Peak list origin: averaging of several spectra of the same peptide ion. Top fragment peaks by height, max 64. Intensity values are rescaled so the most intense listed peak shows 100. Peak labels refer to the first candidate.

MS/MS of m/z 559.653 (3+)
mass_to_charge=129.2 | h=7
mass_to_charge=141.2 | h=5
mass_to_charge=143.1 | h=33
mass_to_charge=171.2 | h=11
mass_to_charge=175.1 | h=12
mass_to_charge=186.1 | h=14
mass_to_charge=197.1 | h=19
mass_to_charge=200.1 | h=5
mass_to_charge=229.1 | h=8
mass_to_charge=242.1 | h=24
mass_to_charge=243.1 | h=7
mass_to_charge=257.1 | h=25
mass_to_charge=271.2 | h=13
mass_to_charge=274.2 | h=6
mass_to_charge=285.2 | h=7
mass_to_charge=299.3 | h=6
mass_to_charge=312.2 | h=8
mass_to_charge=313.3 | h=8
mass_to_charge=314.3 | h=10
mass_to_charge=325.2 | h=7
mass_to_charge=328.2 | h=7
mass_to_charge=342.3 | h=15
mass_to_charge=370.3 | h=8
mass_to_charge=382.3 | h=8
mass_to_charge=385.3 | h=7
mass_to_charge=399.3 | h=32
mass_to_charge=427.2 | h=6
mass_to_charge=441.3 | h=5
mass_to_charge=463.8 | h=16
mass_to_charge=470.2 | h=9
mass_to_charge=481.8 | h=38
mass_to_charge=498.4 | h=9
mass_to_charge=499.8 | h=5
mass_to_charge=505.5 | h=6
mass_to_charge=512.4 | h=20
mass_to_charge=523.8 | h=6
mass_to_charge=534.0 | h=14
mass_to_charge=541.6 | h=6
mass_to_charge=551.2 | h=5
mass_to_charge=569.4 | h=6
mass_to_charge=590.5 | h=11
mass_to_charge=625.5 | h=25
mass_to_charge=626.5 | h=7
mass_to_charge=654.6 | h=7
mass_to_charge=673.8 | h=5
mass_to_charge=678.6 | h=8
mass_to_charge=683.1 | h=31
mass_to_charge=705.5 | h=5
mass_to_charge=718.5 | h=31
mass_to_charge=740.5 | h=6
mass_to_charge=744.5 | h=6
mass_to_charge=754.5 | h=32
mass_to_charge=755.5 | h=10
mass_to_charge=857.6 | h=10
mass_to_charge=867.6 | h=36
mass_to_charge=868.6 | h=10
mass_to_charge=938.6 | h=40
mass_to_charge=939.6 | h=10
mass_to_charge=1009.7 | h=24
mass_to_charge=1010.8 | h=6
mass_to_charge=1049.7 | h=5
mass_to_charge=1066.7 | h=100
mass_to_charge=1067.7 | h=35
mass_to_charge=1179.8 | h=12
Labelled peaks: y1 = 175.1, y2 = 312.2, y3 = 399.3, y3^2 = 200.1, y4 = 512.4, y5 = 625.5, y6 = 754.5, y7 = 867.6, y8 = 938.6, y9 = 1009.7, y9^2 = 505.5, y10 = 1066.7, y10^2 = 534.0, y11 = 1179.8, y11^2 = 590.5, y13^2 = 654.6, y14^2 = 683.1, y15^2 = 718.5, b2 = 143.1, b3 = 242.1, b5 = 370.3, b6 = 427.2, b7 = 498.4, y3-NH3 = 382.3, y10-NH3 = 1049.7, a4 = 285.2, a5 = 342.3, a7 or y8^2 = 470.2, y5 M+1 = 626.5, y6 M+1 = 755.5, y7 M+1 = 868.6, y8 M+1 = 939.6, y9 M+1 = 1010.8, y10 M+1 = 1067.7
Likeliest peptide: AAVAGGAIGAALELISHR
P(correct): 99%
Modifications: none
Matched intensity: 69%
Bond coverage: 16 of 17

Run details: The specimen is from Zea mays. The fragmentation method was HCD. Low-resolution MS/MS; allow 0.5 m/z on fragment masses.